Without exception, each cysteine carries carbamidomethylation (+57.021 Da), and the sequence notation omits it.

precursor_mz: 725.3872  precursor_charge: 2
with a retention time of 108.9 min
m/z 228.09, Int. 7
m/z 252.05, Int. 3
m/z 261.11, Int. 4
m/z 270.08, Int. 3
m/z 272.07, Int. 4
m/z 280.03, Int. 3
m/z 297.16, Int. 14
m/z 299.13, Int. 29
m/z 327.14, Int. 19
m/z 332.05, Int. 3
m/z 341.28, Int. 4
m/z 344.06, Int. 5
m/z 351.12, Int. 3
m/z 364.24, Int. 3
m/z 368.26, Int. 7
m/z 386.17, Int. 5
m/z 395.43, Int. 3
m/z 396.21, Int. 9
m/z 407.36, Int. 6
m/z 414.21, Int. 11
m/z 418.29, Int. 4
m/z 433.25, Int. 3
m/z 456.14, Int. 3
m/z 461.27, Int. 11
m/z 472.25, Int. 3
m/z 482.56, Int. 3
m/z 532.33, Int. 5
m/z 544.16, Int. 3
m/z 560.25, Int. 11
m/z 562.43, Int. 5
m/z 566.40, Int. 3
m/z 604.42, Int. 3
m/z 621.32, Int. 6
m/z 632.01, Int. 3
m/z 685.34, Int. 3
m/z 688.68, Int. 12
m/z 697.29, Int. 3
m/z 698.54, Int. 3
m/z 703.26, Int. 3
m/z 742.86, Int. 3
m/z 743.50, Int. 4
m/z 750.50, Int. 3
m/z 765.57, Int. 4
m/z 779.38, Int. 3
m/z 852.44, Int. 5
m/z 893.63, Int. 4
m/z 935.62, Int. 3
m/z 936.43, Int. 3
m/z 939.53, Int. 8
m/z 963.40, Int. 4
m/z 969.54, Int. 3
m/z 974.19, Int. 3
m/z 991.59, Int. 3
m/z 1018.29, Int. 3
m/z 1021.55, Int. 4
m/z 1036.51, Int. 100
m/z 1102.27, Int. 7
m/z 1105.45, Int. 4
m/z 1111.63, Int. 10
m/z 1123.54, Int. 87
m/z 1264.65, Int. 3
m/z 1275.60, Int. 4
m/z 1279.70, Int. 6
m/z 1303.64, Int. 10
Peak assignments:
407.36	y3
852.44	y7
939.53	y8
1036.51	y9
1123.54	y10
1279.70	y12
228.09	b3
327.14	b4
414.21	b5
685.34	b8
1303.64	b13
461.27	y8-H2O++
1105.45	y10-H2O
396.21	b5-H2O
299.13	a4
386.17	a5
1275.60	a13
Best hit: VAGVSPSSTQELFK, very high, 99%
Mods: none; Chemical formula: C64H104N16O22; Theoretical neutral mass: 1448.7511 Da; Precursor mass error: +6.0 ppm; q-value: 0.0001; Order not fixed by the main ion series: V1-A2, T9-E11, L12-F13

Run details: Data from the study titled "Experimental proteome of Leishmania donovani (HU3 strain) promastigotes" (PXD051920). Organism(s): Leishmania donovani. The enzyme used for digestion was trypsin. Spectra were acquired on LTQ Orbitrap Velos. Low-resolution MS/MS; allow 0.5 m/z on fragment masses.